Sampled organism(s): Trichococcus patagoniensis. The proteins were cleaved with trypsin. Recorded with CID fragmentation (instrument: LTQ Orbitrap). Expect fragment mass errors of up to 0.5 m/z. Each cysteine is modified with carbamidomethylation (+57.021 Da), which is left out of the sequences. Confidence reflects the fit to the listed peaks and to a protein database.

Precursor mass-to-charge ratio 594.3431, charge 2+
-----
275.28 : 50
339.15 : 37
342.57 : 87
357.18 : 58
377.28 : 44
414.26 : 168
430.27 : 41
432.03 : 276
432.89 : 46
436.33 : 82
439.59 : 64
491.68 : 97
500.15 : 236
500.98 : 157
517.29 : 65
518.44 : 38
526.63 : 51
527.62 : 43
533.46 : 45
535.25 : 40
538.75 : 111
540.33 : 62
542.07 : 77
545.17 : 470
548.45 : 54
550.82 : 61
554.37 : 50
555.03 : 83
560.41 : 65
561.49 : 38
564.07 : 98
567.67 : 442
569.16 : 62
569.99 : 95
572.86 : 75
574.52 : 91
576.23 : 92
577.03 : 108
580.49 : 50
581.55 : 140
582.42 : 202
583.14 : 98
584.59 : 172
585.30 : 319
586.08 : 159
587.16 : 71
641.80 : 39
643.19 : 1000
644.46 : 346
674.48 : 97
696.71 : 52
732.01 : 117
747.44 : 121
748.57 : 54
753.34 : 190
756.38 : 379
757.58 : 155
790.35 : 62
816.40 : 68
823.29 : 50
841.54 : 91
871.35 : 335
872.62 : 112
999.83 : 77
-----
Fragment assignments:
432.03  b4
432.89  b4 isotope
436.33  y8^2+
500.15  y9^2+
545.17  b5
550.82  y10^2+
585.30  parent-H2O^2+
643.19  y6
753.34  b7-NH3
756.38  y7
757.58  y7 isotope
823.29  b8-H2O
871.35  y8
Leading candidate: STKDIPKATAR
P(correct): 99%
Mods: none | Chemical formula: C50H90N16O17 | Calculated monoisotopic mass: 1186.6670 Da | Matched intensity: 43% | Bond coverage: 5 of 10 | From protein: Redox-sensing transcriptional repressor Rex (rex, A0A2T5I8B5) | Position in protein: 2-12 | Organism: Trichococcus patagoniensis | Neutral mass: 1186.672 Da